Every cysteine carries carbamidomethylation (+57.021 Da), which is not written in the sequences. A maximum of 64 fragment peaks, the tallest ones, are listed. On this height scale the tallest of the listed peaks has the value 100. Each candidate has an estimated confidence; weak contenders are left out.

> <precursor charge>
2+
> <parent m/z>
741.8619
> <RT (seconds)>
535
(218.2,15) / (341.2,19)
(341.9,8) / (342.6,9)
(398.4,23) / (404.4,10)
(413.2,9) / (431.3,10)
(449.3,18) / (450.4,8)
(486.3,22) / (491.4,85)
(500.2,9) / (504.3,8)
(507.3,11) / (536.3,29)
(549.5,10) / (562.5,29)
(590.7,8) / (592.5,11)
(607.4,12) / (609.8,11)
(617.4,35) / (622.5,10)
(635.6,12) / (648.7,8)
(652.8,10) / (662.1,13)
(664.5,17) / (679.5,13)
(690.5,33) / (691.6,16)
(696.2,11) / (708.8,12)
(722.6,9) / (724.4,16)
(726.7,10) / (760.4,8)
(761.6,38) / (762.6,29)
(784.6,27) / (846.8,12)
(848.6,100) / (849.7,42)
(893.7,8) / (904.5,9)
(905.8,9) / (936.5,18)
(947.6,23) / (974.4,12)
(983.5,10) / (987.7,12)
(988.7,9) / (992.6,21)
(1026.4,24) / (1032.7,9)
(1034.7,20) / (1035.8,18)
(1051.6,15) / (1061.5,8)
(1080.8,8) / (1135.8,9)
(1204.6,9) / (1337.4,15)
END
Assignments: 218.2 (y2); 404.4 (y4); 431.3 (b4-H2O); 449.3 (b4); 491.4 (y5); 536.3 (b5); 562.5 (y6); 607.4 (a6); 617.4 (b6-H2O); 635.6 (b6); 690.5 (y7); 691.6 (y7 iso1); 722.6 (b7); 761.6 (y8); 848.6 (y9); 849.7 (y9 iso1); 893.7 (a9); 904.5 (b9-NH3); 947.6 (y10); 992.6 (b10); 1034.7 (y11); 1051.6 (a11); 1061.5 (b11-H2O); 1135.8 (y12)
What it could be:
1. MSETSVSAQASSVAK - 99%
PTMs: none
Molecular formula: C59H103N17O25S
Backbone bonds with an ion: 10 of 14
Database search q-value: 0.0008
Protein match: Piwi-like protein Ago3 (AGO3, A9ZSZ2)
Residues: 139-153
Measured neutral mass: 1481.709 Da
Order taken from the database: M1-E3, S12-V13, A14-K15

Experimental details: Sample from Bombyx mori. Experimental condition: strain: BmN4; material: cell lysate; extract: anti-Ago3 immunoprecipitate. Protein digestion was performed with trypsin. Data were collected with CID fragmentation on LTQ Orbitrap Velos. Fragments were measured at unit resolution, so match them within 0.5 m/z.